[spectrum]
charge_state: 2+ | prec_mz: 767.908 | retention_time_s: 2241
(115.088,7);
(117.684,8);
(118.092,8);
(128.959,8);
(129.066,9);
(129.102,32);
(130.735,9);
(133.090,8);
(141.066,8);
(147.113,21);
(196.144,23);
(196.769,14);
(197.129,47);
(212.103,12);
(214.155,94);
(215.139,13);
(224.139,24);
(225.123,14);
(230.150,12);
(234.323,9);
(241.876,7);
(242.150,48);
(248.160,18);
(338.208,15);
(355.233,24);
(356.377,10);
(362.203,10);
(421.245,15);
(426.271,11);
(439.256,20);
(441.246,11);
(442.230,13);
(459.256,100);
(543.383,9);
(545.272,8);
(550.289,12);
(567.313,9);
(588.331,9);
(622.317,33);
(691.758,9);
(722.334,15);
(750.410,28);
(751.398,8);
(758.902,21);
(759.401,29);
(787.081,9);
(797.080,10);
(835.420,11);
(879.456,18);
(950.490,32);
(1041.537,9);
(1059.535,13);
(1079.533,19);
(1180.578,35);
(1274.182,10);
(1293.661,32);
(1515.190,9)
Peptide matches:
1) QLLTEAEKYPNTK: 99%
Formula: C68H111N17O23; Explained intensity: 74%; Bond coverage: 11 of 12; Residues the ladder does not order: Q1-L2
Assignments:
mz,ion
147.11,y1
248.16,y2
362.20,y3
459.26,y4
622.32,y5
750.41,y6
879.46,y7
950.49,y8
1079.53,y9
1180.58,y10
1293.66,y11
242.15,b2
355.23,b3
129.10,y1-H2O
230.15,y2-H2O
441.25,y4-H2O
442.23,y4-NH3
224.14,b2-H2O
225.12,b2-NH3
338.21,b3-NH3
439.26,b4-NH3
567.31,b5-H2O
1059.54,b9-NH3
214.16,a2
758.90,parent-H2O^2
759.40,parent-NH3^2
197.13,internal LT-H2O
212.10,internal PN
215.14,internal LT

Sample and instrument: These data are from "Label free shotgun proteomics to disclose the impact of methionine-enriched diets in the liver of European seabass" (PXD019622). In terms of species, the sample is from Dicentrarchus labrax. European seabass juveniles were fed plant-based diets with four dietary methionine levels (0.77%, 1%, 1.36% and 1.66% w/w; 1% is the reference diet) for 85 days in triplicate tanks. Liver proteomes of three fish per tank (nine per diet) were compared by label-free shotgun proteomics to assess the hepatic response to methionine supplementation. The sample: material: liver; time: 85 days of feeding. Digestion of the proteins employed trypsin. The instrument was Q Exactive.